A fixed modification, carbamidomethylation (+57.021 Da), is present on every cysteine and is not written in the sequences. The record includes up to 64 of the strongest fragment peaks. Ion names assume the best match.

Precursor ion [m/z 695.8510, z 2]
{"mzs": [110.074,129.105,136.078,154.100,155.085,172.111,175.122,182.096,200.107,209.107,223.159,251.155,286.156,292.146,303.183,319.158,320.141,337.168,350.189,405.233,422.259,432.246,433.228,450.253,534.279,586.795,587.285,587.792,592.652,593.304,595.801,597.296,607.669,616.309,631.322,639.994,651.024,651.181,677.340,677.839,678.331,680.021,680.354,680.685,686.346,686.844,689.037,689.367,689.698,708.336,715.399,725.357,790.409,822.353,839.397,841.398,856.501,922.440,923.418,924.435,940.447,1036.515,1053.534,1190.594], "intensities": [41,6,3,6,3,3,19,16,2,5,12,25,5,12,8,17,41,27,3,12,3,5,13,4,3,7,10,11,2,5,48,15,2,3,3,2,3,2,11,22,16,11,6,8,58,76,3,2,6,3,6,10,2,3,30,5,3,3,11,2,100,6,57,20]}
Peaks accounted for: 940.447 [y7]; 1053.534 [y8]; 595.801 [y9++]; 110.074 [imm H]; 839.397 [y6]; 251.155 [HL internal]; 1190.594 [y9]; 175.122 [y1]; 597.296 [y4]; 223.159 [HL-CO internal]; 587.792 [y9-NH3++ 13C]; 923.418 [y7-NH3]; 587.285 [y9-NH3++]; 725.357 [y5]; 303.183 [y2]; 586.795 [y9-H2O++]; 1036.515 [y8-NH3]; 209.107 [AH internal]; 286.156 [y2-NH3]; 631.322 [y10++]; 922.440 [y7-H2O]; 136.078 [imm Y]
Peptide call: KAHLTNQYMQR picked at isotope +1 (prob. 90%)
Modified residues: none | Share of listed intensity explained: 50% | Bond coverage: 9 of 10 | Protein's organism: Homo sapiens | Neutral mass: 1389.687 Da (M+1 peak) | Residues whose order the peaks leave open: Y8-M9

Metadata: The sample under study is from Homo sapiens. Enzyme used for proteolysis: trypsin. Fragmentation technique: HCD.